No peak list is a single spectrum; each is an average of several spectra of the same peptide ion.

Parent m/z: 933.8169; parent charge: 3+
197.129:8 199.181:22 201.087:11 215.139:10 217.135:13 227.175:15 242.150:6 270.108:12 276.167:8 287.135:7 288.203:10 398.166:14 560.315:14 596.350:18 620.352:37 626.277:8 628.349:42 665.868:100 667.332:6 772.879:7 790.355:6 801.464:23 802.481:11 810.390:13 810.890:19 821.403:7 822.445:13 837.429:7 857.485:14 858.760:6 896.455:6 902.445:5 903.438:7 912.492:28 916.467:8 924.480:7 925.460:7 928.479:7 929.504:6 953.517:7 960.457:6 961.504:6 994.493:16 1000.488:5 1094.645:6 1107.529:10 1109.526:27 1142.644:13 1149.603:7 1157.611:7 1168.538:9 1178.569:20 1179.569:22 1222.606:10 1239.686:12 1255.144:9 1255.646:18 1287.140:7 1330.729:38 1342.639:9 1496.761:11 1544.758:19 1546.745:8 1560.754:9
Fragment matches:
- 801.46: y_7
- 628.35: y_11(2+)
- 961.50: y_16(2+)
- 1287.14: y_21(2+)
- 227.18: b_2
- 1544.76: b_12
- 772.88: b_12(2+)
- 821.40: b_13(2+)
- 1179.57: b_19(2+)
- 1094.65: y_10-CH4SO
- 596.35: y_11-CH4SO(2+)
- 929.50: y_16-CH4SO(2+)
- 1255.14: y_21-CH4SO(2+)
- 199.18: a_2
- 912.49: precursor-CH4SO(3+)
- 802.48: y_7+i
- 1255.65: y_21-CH4SO(2+)+i
Proposed peptides:
* IIMEYLDERFPHPPLM[Oxidation]PVYPVAR: 75%
* IIM[Oxidation]EYLDERFPHPPLMPVYPVAR: 15%
Too few site-determining ions to place the modification firmly.
Protein match: Stringent starvation protein A (sspA, P0ACA3)
Location: 74-96
Species: Escherichia coli

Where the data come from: Organism of origin: Escherichia coli. Fragment ions were generated by HCD.